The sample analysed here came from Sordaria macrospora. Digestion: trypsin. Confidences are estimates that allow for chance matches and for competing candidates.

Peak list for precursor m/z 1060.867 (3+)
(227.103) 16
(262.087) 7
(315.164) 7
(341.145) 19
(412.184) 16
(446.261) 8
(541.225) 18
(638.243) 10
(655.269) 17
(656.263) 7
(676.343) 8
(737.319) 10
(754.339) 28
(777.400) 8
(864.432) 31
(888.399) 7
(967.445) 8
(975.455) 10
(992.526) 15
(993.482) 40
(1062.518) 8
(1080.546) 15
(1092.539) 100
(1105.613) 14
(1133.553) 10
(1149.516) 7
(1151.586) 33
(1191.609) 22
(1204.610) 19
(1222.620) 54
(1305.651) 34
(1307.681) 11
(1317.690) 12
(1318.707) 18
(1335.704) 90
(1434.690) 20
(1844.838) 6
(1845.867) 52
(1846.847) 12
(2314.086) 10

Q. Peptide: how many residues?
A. Residue count: 29.

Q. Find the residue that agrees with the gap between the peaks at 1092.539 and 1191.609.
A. The difference is 99.070, which corresponds to valine (V), residue mass 99.068.

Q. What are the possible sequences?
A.
1. ETPNQFLHLAAIPENAENVVESTTEDALK 0.99

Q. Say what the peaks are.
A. int(PE) at 227.103; int(PEN) at 341.145; int(PENA) at 412.184; y4 at 446.261; int(PENAE) at 541.225; int(PENAEN) at 655.269; y6 at 676.343; y7 at 777.400; y8 at 864.432; y9-H2O at 975.455; y9 at 993.482; b9 at 1080.546; y10 at 1092.539; b10 at 1151.586; y11 at 1191.609; b11-H2O at 1204.610; b11 at 1222.620; y12 at 1305.651; b12-H2O at 1317.690; b12 at 1335.704; y13 at 1434.690; y17 at 1845.867

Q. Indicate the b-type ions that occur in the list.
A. b9, b10, b11 and b12.

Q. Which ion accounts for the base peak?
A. At m/z 1092.539 the ion is y10, which denotes the last 10 residues (VESTTEDALK), charge 1+.